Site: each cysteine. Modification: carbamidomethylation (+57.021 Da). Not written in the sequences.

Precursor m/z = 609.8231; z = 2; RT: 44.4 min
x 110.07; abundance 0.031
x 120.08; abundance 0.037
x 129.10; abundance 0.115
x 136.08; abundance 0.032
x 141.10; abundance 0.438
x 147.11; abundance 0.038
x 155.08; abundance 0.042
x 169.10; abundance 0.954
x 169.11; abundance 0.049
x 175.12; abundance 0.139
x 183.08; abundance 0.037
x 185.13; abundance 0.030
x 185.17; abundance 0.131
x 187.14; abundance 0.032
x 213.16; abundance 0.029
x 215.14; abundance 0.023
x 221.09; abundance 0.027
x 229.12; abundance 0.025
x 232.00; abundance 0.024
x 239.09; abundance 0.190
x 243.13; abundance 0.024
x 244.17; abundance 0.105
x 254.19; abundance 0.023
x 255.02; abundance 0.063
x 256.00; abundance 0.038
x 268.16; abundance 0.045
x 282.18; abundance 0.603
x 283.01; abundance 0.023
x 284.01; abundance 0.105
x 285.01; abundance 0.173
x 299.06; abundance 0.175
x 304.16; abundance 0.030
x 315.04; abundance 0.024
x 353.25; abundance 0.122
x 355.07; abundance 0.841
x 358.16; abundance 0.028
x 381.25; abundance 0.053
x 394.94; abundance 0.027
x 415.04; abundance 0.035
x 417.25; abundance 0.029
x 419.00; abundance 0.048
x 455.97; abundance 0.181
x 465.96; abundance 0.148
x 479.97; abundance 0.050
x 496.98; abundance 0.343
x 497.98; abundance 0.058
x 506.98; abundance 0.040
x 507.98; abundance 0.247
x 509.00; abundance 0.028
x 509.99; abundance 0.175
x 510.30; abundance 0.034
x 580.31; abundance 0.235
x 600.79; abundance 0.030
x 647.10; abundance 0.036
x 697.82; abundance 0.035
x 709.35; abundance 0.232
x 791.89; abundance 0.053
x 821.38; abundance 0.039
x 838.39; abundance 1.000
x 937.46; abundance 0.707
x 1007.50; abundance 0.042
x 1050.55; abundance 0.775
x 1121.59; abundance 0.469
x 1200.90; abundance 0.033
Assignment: PALVEEYLER
Match confidence: 99%
Not ruled out: none
Mass error: +2.0 ppm; Explained intensity: 61%; Bond coverage: 9 of 9; Taxon: Homo sapiens; Observed mass: 1217.632 Da
Assignments:
x 110.07; abundance 0.031; id ?
x 120.08; abundance 0.037; id ?
x 129.10; abundance 0.115; id ?
x 136.08; abundance 0.032; id imm. Y
x 141.10; abundance 0.438; id a2
x 147.11; abundance 0.038; id ?
x 155.08; abundance 0.042; id ?
x 169.10; abundance 0.954; id b2
x 169.11; abundance 0.049; id ?
x 175.12; abundance 0.139; id y1
x 183.08; abundance 0.037; id ?
x 185.13; abundance 0.030; id int(AL)
x 185.17; abundance 0.131; id int(LV-CO)
x 187.14; abundance 0.032; id ?
x 213.16; abundance 0.029; id int(LV)
x 215.14; abundance 0.023; id int(LE-CO)
x 221.09; abundance 0.027; id ?
x 229.12; abundance 0.025; id int(VE)
x 232.00; abundance 0.024; id ?
x 239.09; abundance 0.190; id ?
x 243.13; abundance 0.024; id int(LE)
x 244.17; abundance 0.105; id ?
x 254.19; abundance 0.023; id a3
x 255.02; abundance 0.063; id ?
x 256.00; abundance 0.038; id ?
x 268.16; abundance 0.045; id ?
x 282.18; abundance 0.603; id b3
x 283.01; abundance 0.023; id ?
x 284.01; abundance 0.105; id ?
x 285.01; abundance 0.173; id ?
x 299.06; abundance 0.175; id ?
x 304.16; abundance 0.030; id y2
x 315.04; abundance 0.024; id ?
x 353.25; abundance 0.122; id a4
x 355.07; abundance 0.841; id ?
x 358.16; abundance 0.028; id int(VEE)
x 381.25; abundance 0.053; id b4
x 394.94; abundance 0.027; id ?
x 415.04; abundance 0.035; id ?
x 417.25; abundance 0.029; id y3
x 419.00; abundance 0.048; id ?
x 455.97; abundance 0.181; id ?
x 465.96; abundance 0.148; id ?
x 479.97; abundance 0.050; id ?
x 496.98; abundance 0.343; id ?
x 497.98; abundance 0.058; id ?
x 506.98; abundance 0.040; id ?
x 507.98; abundance 0.247; id ?
x 509.00; abundance 0.028; id ?
x 509.99; abundance 0.175; id ?
x 510.30; abundance 0.034; id ?
x 580.31; abundance 0.235; id y4
x 600.79; abundance 0.030; id ?
x 647.10; abundance 0.036; id ?
x 697.82; abundance 0.035; id ?
x 709.35; abundance 0.232; id y5
x 791.89; abundance 0.053; id ?
x 821.38; abundance 0.039; id ?
x 838.39; abundance 1.000; id y6
x 937.46; abundance 0.707; id y7
x 1007.50; abundance 0.042; id ?
x 1050.55; abundance 0.775; id y8
x 1121.59; abundance 0.469; id y9
x 1200.90; abundance 0.033; id ?

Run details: The sample was sourced from Homo sapiens. Dissociation method: HCD.